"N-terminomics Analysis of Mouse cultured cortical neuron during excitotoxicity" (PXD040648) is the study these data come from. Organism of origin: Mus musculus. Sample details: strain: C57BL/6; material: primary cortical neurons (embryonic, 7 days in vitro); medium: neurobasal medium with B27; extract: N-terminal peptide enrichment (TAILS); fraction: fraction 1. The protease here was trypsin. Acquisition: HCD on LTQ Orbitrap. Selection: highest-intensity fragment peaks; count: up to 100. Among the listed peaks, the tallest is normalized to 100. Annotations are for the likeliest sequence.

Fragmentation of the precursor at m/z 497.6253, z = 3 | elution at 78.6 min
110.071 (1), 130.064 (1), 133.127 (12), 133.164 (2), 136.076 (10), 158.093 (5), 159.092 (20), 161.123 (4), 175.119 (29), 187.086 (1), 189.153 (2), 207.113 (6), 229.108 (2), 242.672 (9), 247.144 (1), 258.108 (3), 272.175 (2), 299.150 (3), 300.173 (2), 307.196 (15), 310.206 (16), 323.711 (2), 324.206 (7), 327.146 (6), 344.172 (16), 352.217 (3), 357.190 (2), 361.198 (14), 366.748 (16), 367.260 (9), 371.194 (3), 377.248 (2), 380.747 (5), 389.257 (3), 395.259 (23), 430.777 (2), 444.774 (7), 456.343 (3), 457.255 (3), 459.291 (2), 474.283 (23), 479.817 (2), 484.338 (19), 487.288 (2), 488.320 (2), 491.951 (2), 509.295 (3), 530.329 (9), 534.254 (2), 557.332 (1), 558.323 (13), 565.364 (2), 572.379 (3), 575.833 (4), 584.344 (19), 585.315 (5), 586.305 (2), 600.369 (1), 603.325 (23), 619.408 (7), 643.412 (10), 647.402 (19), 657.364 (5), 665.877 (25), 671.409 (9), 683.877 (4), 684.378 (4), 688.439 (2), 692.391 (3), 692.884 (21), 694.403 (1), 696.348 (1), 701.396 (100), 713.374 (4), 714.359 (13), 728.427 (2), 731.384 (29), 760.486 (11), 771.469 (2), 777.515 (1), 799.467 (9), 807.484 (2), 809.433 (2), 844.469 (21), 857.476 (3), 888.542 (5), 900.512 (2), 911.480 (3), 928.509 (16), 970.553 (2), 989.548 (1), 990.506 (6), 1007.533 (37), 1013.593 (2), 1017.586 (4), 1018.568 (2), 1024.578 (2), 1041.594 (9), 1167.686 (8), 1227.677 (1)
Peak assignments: {"133.13": "a2", "136.08": "immonium Y", "158.09": "y1-NH3", "159.09": "immonium W", "161.12": "b2", "175.12": "y1", "242.67": "b4(2+)", "258.11": "int. QE", "272.18": "int. LW-CO", "300.17": "int. LW", "324.21": "b5(2+)", "344.17": "y2-NH3", "357.19": "y5-H2O(2+)", "361.20": "y2", "371.19": "int. IQE", "380.75": "b6(2+)", "395.26": "int. AYK[Dimethyl:2H(4)]", "444.77": "b7(2+)", "456.34": "a4", "457.26": "y3-NH3", "474.28": "y3", "484.34": "b4", "487.29": "int. YK[Dimethyl:2H(4)]Y", "491.95": "p-NH3(3+)", "509.30": "b8(2+)", "534.25": "int. YIQE", "557.33": "b9-NH3(2+)", "558.32": "int. AYK[Dimethyl:2H(4)]Y", "565.36": "int. K[Dimethyl:2H(4)]YIQ", "575.83": "y8-NH3(2+)", "584.34": "y8(2+)", "585.32": "y4-H2O", "586.31": "y4-NH3", "600.37": "int. YK[Dimethyl:2H(4)]YI", "603.33": "y4", "619.41": "a5", "647.40": "b5", "657.36": "y9-NH3(2+)", "665.88": "y9(2+)", "692.39": "y10-H2O(2+)", "692.88": "y10-NH3(2+)", "701.40": "y10(2+)", "713.37": "y5-H2O", "714.36": "y5-NH3", "731.38": "y5", "760.49": "b6", "844.47": "y6", "888.54": "b7", "990.51": "y7-NH3", "1007.53": "y7", "1017.59": "b8", "1167.69": "y8"}
Peptide: [Dimethyl:2H(4)]-GAYK[Dimethyl:2H(4)]YIQELWR (good)
Cleavages seen: 10 of 10; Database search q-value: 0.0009; Protein's organism: Mus musculus; Measured neutral mass: 1489.854 Da